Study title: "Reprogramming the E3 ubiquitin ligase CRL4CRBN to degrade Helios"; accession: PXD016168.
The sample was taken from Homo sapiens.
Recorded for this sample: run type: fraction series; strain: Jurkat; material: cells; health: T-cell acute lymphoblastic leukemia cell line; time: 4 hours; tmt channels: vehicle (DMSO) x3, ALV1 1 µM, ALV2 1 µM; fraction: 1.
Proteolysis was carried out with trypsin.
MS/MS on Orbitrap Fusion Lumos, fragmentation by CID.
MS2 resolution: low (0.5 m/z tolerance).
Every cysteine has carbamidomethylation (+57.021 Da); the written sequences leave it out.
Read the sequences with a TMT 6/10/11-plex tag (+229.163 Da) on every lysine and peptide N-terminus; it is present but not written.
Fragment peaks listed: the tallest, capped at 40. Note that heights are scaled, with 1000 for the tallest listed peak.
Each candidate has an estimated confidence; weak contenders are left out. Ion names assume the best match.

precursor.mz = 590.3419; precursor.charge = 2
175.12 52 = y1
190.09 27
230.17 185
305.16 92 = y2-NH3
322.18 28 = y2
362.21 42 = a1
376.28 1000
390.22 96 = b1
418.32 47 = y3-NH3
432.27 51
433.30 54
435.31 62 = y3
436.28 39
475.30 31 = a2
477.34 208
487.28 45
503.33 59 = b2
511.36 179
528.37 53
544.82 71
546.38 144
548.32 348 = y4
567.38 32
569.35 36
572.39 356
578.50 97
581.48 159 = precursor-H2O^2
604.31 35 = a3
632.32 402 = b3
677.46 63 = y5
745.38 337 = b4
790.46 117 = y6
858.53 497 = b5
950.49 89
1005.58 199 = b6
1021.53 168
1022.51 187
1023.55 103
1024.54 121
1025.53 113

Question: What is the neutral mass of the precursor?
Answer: In daltons, 1178.669, from (m/z − 1.00728) × 2.

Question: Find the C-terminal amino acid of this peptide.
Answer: Arginine, R.

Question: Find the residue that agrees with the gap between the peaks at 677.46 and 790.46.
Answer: Taking the difference yields 113.00, in agreement with leucine or isoleucine (L/I), residue mass 113.08.

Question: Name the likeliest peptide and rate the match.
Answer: CLELLFR (confident)

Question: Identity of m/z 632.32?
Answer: You are looking at b3 at m/z 632.32, which corresponds to the first 3 residues (CLE), charge 1+.

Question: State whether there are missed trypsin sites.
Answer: None present.

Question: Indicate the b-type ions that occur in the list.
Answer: b1, b2, b3, b4, b5 and b6.